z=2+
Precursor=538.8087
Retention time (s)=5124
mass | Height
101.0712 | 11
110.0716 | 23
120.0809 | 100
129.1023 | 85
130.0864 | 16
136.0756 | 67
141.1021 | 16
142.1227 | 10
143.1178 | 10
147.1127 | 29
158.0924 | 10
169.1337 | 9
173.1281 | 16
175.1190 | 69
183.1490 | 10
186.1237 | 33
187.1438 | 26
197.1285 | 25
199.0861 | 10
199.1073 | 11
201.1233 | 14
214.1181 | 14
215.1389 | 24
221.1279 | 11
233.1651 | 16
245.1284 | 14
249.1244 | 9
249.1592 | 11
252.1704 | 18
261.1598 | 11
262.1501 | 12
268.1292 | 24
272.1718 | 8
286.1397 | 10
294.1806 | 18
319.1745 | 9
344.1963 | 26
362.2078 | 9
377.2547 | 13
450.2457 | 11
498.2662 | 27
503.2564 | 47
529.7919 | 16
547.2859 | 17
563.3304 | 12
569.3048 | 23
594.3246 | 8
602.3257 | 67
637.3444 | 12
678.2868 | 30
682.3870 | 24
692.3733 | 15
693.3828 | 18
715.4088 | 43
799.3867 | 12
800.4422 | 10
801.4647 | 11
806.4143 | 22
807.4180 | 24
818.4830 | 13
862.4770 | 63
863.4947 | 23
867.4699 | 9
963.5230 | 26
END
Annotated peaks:
* 120.0809 = immonium F
* 175.1190 = y1
* 602.3257 = y5
* 862.4770 = y7
* 503.2564 = y4
* 715.4088 = y6
* 344.1963 = b3-H2O
* 187.1438 = a2
* 963.5230 = y8
* 197.1285 = b2-H2O
* 215.1389 = b2
* 101.0712 = immonium Q
* 158.0924 = y1-NH3
* 362.2078 = b3
Putative IDs:
- ITFLVAQER	99%
Mods: none
Chemical formula: C49H81N13O14
Bond coverage: 6 of 8
Species: Mus musculus
Residues whose order the peaks leave open: A6-E8

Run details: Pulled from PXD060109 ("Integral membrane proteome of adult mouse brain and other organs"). Derived from Mus musculus. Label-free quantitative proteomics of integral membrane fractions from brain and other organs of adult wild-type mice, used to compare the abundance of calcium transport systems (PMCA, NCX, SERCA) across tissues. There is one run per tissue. The digest was prepared with trypsin.